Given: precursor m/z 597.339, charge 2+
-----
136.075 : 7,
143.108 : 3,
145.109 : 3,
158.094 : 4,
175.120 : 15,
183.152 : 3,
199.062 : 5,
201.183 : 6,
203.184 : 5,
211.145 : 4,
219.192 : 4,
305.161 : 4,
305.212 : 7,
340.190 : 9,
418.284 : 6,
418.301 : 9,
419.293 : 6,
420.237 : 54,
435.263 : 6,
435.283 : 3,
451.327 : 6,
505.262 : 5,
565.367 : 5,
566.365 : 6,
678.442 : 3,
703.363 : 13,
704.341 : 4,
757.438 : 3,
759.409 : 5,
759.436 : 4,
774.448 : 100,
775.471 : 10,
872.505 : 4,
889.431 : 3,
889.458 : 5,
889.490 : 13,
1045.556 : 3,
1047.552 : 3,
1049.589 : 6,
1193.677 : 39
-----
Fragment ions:
175.120: y1 +R
435.263: y3 +LF
774.448: y6 +PLE
420.237: b1 +[+304.2054]-D
759.409: b4 +PLE
872.505: b5 +L
158.094: y1-NH3
305.161: y2-NH3
757.438: y6-NH3
1193.677: parent
211.145: PL internal
305.212: intact tag
Best match: [+304.2054]-DPLELFR, fairly confident
PTMs: an iTRAQ 8-plex tag on the N-terminus
Formula: C48[13C]7H88N13[15N]O15
Theoretical neutral mass: 1192.6759 Da
Matched intensity: 61%
Protein match: 26S proteasome non-ATPase regulatory subunit 5 (PSMD5, A0ABI7X074)
Location: 394-400
Organism: Felis catus
Observed mass: 1192.663 Da
Order not shown by the fragments: P2-E4

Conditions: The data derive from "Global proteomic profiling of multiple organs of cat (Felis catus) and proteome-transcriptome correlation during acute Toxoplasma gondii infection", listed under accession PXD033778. Organism of origin: Felis catus. The sample: time: 7 days post-infection. Protein cleavage by trypsin. Spectrometer: TripleTOF 5600.